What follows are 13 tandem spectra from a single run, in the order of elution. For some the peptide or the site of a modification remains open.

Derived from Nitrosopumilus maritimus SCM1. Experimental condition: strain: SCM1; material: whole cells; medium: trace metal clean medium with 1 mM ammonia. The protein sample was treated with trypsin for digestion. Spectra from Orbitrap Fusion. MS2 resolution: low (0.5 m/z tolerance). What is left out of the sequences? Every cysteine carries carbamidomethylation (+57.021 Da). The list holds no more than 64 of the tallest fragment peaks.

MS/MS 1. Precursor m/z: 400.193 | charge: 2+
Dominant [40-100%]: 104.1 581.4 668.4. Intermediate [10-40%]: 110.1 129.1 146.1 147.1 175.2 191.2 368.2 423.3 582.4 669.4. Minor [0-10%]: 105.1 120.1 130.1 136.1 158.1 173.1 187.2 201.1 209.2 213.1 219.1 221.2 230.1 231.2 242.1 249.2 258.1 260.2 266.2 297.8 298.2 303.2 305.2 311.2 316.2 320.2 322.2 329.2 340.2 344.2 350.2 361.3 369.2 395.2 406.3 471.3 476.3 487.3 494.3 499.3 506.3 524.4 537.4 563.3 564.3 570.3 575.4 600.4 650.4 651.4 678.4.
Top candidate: MSGTTFR - 99%
Calculated monoisotopic mass: 798.3694 Da; Intensity explained: 50%; Stretches of unproven order: none
What each peak is:
- 120.1: imm. F
- 158.1: y_1-NH3
- 175.2: y_1
- 191.2: a_2
- 201.1: b_2-H2O
- 219.1: b_2
- 258.1: b_3-H2O
- 305.2: y_2-NH3
- 322.2: y_2
- 406.3: y_3-NH3
- 423.3: y_3
- 506.3: y_4-H2O
- 524.4: y_4
- 563.3: y_5-H2O
- 581.4: y_5
- 582.4: y_5 iso1
- 650.4: y_6-H2O
- 668.4: y_6
- 669.4: y_6 iso1

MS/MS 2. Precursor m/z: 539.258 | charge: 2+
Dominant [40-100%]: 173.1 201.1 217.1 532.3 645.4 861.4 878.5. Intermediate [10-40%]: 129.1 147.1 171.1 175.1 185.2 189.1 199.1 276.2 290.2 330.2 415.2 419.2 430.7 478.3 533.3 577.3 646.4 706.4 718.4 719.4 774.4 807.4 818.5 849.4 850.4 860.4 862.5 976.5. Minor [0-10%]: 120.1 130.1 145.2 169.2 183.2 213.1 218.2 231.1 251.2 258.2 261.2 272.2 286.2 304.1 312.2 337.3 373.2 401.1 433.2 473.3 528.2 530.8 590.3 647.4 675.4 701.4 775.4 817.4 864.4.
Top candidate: TDSELIEDR - 99%
Calculated monoisotopic mass: 1076.4986 Da; Intensity explained: 42%; Stretches of unproven order: none
What each peak is:
- 175.1: y_1
- 189.1: a_2
- 199.1: b_2-H2O
- 217.1: b_2
- 272.2: y_2-H2O
- 276.2: a_3
- 286.2: b_3-H2O
- 290.2: y_2
- 304.1: b_3
- 401.1: y_3-H2O
- 415.2: b_4-H2O
- 419.2: y_3
- 433.2: b_4
- 528.2: b_5-H2O
- 532.3: y_4
- 533.3: y_4 iso1
- 645.4: y_5
- 646.4: y_5 iso1
- 774.4: y_6
- 775.4: y_6 iso1
- 861.4: y_7
- 862.5: y_7 iso1
- 976.5: y_8

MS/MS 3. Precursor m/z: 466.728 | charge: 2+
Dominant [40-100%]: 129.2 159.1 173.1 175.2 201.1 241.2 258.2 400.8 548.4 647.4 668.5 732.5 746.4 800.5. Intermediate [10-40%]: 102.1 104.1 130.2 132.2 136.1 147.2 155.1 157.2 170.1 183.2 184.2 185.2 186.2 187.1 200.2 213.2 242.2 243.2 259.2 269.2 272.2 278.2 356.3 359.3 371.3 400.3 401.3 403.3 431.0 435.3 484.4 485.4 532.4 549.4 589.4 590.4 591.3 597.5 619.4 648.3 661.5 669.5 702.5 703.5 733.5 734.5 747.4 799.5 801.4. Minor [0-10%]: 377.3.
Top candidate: WVDELDR - 99%
Calculated monoisotopic mass: 931.4399 Da; Intensity explained: 22%; Stretches of unproven order: L5-D6
What each peak is:
- 157.2: y_1-H2O
- 175.2: y_1
- 258.2: a_2
- 401.3: b_3
- 403.3: y_3
- 532.4: y_4
- 647.4: y_5
- 648.3: y_5 iso1
- 746.4: y_6
- 747.4: y_6 iso1

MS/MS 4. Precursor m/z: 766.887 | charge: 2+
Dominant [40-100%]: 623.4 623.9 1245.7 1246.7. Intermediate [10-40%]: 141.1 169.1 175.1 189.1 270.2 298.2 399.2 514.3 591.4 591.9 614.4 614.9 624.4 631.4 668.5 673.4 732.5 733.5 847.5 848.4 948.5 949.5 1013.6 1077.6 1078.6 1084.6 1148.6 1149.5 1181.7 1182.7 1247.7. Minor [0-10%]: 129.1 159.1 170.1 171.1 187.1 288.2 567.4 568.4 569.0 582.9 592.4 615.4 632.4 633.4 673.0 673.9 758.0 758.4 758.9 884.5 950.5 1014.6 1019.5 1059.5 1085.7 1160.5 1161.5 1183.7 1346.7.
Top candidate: TSVPAETDTPM[Oxidation]VLR - 99%
Calculated monoisotopic mass: 1531.7552 Da; Intensity explained: 52%; Stretches of unproven order: T1-S2, P10-L13
What each peak is:
- 171.1: b_2-H2O
- 175.1: y_1
- 189.1: b_2
- 270.2: b_3-H2O
- 567.4: b_6-H2O
- 614.4: y_5-NH3 or y_11-H2O++
- 623.4: y_11++
- 631.4: y_5
- 632.4: y_5 iso1
- 668.5: b_7-H2O
- 673.0: y_12++
- 732.5: y_6
- 733.5: y_6 iso1
- 758.0: parent-H2O++
- 847.5: y_7
- 884.5: b_9-H2O
- 948.5: y_8
- 949.5: y_8 iso1
- 1059.5: y_9-H2O
- 1077.6: y_9
- 1078.6: y_9 iso1
- 1148.6: y_10
- 1149.5: y_10 iso1
- 1245.7: y_11
- 1246.7: y_11 iso1

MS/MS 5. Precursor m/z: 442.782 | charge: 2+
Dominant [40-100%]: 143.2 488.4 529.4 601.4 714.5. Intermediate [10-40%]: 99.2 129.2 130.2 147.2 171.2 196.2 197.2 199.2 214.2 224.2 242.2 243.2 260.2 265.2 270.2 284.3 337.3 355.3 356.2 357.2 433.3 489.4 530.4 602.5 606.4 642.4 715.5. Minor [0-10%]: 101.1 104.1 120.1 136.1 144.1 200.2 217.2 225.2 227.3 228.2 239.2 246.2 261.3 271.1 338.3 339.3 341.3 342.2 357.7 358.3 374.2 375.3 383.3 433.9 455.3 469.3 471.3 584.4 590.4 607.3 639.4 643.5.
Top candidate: GLILNQVK - 99%
Calculated monoisotopic mass: 883.5491 Da; Intensity explained: 50%; Stretches of unproven order: G1-L2
What each peak is:
- 129.2: y_1-H2O
- 143.2: a_2
- 147.2: y_1
- 171.2: b_2
- 228.2: y_2-H2O
- 246.2: y_2
- 284.3: b_3
- 356.2: y_3-H2O
- 374.2: y_3
- 433.9: parent-H2O++
- 471.3: y_4-NH3
- 488.4: y_4
- 489.4: y_4 iso1
- 584.4: y_5-NH3
- 601.4: y_5
- 602.5: y_5 iso1
- 639.4: b_6
- 714.5: y_6
- 715.5: y_6 iso1

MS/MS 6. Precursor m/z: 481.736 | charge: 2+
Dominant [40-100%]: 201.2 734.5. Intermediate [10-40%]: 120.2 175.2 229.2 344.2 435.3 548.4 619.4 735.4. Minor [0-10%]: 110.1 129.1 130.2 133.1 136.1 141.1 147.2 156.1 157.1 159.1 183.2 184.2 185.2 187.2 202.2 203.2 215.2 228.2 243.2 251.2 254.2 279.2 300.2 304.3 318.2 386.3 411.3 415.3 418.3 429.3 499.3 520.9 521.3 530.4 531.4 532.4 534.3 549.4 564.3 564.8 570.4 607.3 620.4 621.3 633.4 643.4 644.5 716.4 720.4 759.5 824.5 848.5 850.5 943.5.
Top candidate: DIDAIMER - 99%
Calculated monoisotopic mass: 961.4539 Da; Intensity explained: 61%; Stretches of unproven order: D1-I2
What each peak is:
- 157.1: y_1-H2O
- 175.2: y_1
- 201.2: a_2
- 229.2: b_2
- 304.3: y_2
- 344.2: b_3
- 415.3: b_4
- 418.3: y_3-NH3
- 435.3: y_3
- 530.4: y_4-H2O
- 548.4: y_4
- 549.4: y_4 iso1
- 619.4: y_5
- 620.4: y_5 iso1
- 716.4: y_6-H2O
- 734.5: y_6
- 735.4: y_6 iso1

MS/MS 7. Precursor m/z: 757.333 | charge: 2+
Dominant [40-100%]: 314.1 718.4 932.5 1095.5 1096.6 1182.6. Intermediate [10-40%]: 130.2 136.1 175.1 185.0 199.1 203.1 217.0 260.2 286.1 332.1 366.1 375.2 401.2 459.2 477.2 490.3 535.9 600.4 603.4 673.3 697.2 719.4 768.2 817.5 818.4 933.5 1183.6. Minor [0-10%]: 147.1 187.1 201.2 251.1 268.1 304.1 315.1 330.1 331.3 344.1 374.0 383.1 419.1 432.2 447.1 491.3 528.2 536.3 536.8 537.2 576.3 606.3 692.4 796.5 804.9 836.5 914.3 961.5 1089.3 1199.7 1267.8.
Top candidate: DSESYDVDIDDIK - 99%
Calculated monoisotopic mass: 1512.6468 Da; Intensity explained: 72%; Stretches of unproven order: D1-S2
What each peak is:
- 130.2: y_1-NH3
- 136.1: imm. Y
- 147.1: y_1
- 175.1: a_2
- 185.0: b_2-H2O
- 203.1: b_2
- 260.2: y_2
- 304.1: a_3
- 314.1: b_3-H2O
- 332.1: b_3
- 375.2: y_3
- 401.2: b_4-H2O
- 419.1: b_4
- 490.3: y_4
- 491.3: y_4 iso1
- 603.4: y_5
- 697.2: b_6
- 718.4: y_6
- 719.4: y_6 iso1
- 796.5: b_7
- 817.5: y_7
- 818.4: y_7 iso1
- 932.5: y_8
- 933.5: y_8 iso1
- 1095.5: y_9
- 1096.6: y_9 iso1
- 1182.6: y_10
- 1183.6: y_10 iso1

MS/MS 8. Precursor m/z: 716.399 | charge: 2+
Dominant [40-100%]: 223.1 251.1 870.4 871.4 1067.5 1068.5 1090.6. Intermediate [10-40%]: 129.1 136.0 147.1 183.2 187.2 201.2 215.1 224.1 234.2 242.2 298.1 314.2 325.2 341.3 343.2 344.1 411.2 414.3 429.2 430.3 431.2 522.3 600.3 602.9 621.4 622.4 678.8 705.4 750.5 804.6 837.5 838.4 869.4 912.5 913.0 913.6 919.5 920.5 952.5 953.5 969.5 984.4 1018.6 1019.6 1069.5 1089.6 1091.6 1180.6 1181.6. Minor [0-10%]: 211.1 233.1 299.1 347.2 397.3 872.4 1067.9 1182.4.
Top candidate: ITQAVDVSQMIVK - 90%
Calculated monoisotopic mass: 1430.7803 Da; Intensity explained: 20%; Stretches of unproven order: I1-T2, S8-V12
What each peak is:
- 129.1: y_1-H2O
- 147.1: y_1
- 187.2: a_2
- 215.1: b_2
- 325.2: b_3-H2O
- 341.3: y_3-H2O
- 343.2: b_3
- 397.3: b_4-NH3
- 414.3: b_4
- 705.4: y_6
- 804.6: y_7
- 919.5: y_8
- 920.5: y_8 iso1
- 1018.6: y_9
- 1019.6: y_9 iso1
- 1089.6: y_10

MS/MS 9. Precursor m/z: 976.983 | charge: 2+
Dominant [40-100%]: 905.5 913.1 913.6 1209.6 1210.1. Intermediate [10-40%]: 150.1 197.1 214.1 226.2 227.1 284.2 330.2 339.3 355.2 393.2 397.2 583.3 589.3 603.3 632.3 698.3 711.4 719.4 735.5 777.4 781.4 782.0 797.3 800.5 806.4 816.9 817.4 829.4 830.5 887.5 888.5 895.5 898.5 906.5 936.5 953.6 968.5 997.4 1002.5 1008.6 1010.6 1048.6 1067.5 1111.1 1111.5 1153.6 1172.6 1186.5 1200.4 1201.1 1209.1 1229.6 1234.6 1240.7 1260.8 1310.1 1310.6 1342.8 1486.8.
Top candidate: ISGCEFLQLPPNPTDHK - 60%
What each peak is:
- 284.2: y_2
- 711.4: y_6
- 887.5: y_8-H2O
- 905.5: y_8
- 906.5: y_8 iso1
- 1048.6: b_9

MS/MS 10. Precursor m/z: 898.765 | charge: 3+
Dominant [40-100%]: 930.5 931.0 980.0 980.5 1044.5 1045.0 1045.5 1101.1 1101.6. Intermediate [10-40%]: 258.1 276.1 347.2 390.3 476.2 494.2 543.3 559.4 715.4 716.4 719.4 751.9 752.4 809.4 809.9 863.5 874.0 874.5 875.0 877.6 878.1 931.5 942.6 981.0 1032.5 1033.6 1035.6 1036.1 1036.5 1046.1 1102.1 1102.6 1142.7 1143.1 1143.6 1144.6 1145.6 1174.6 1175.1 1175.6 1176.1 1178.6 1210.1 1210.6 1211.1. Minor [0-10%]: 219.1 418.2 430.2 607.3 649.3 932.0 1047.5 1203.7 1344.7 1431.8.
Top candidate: GSMAM[Oxidation]IEVLEDASSLSDVQRPSNNK - 99%
Calculated monoisotopic mass: 2693.2636 Da; Intensity explained: 37%; Stretches of unproven order: G1-M3, S16-D17, V18-Q19, P21-K25
What each peak is:
- 258.1: b_3-H2O
- 276.1: b_3
- 347.2: b_4
- 418.2: b_8++
- 476.2: b_5-H2O
- 494.2: b_5
- 559.4: y_5
- 607.3: b_6
- 715.4: y_6
- 716.4: y_13++
- 719.4: b_14++
- 751.9: y_14++
- 809.4: y_15++
- 874.0: y_16++
- 930.5: y_17++
- 942.6: y_8
- 980.0: y_18++
- 1044.5: y_19++
- 1101.1: y_20++
- 1144.6: y_10
- 1145.6: y_10 iso1
- 1174.6: y_21++ or b_11-H2O
- 1210.1: y_22++
- 1344.7: y_12
- 1431.8: y_13

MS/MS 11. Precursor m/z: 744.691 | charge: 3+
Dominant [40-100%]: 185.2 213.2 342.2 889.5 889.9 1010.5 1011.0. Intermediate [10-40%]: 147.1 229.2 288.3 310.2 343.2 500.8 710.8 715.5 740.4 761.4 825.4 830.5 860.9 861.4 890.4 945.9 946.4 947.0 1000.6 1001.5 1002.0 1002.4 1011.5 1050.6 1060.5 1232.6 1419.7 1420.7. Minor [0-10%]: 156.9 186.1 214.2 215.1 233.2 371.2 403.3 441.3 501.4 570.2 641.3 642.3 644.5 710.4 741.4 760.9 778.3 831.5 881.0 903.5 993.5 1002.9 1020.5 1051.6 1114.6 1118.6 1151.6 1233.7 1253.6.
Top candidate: YGATLVSCGATTGYDAQIDLR - 90%
Calculated monoisotopic mass: 2231.0528 Da; Intensity explained: 11%; Stretches of unproven order: Y1-T11, Q17-I18, L20-R21
What each peak is:
- 288.3: y_2
- 403.3: y_3
- 644.5: y_5
- 715.5: y_6
- 830.5: y_7
- 831.5: y_7 iso1
- 993.5: y_8
- 1020.5: b_20-H2O++
- 1050.6: y_9
- 1051.6: y_9 iso1
- 1151.6: y_10

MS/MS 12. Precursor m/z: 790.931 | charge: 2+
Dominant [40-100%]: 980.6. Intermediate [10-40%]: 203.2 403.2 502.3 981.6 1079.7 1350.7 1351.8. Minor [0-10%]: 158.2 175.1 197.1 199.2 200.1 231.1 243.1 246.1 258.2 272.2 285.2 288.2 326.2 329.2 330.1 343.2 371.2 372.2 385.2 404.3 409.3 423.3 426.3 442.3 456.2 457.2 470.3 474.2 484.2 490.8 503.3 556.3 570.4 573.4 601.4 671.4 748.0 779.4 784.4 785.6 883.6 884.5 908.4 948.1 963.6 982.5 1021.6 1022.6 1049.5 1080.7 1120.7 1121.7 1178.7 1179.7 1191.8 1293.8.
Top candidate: MVGDVVPVLTFTFR - 99%
Calculated monoisotopic mass: 1579.8432 Da; Intensity explained: 76%; Stretches of unproven order: M1-V2, T12-F13
What each peak is:
- 158.2: y_1-NH3
- 175.1: y_1
- 203.2: a_2
- 231.1: b_2
- 288.2: b_3
- 385.2: b_4-H2O
- 403.2: b_4
- 404.3: b_4 iso1
- 423.3: y_3
- 474.2: a_5
- 484.2: b_5-H2O
- 502.3: b_5
- 503.3: b_5 iso1
- 570.4: y_4
- 573.4: a_6
- 601.4: b_6
- 671.4: y_5
- 784.4: y_6
- 785.6: y_6 iso1
- 883.6: y_7
- 963.6: y_8-NH3
- 980.6: y_8
- 981.6: y_8 iso1
- 1079.7: y_9
- 1080.7: y_9 iso1
- 1178.7: y_10
- 1179.7: y_10 iso1
- 1293.8: y_11
- 1350.7: y_12
- 1351.8: y_12 iso1

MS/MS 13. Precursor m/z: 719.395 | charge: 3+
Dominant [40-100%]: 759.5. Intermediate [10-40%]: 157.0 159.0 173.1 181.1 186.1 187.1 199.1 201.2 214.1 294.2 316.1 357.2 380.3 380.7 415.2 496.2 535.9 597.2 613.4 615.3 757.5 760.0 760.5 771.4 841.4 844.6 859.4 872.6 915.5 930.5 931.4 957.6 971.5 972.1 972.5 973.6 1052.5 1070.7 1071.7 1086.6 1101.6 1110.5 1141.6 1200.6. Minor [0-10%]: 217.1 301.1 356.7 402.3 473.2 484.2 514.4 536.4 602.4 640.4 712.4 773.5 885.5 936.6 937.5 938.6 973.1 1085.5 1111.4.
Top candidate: GVPSDDSLPFAPTIPGVLFVK - 90%
Calculated monoisotopic mass: 2155.1565 Da; Intensity explained: 28%; Stretches of unproven order: G1-V2, P3-L8, P9-F10, P15-K21
What each peak is:
- 157.0: b_2
- 380.3: y_7++
- 535.9: y_10++
- 759.5: y_7
- 771.4: b_8
- 872.6: y_8
- 973.6: y_9
- 1070.7: y_10
- 1071.7: y_10 iso1
- 1086.6: b_11
- 1141.6: y_11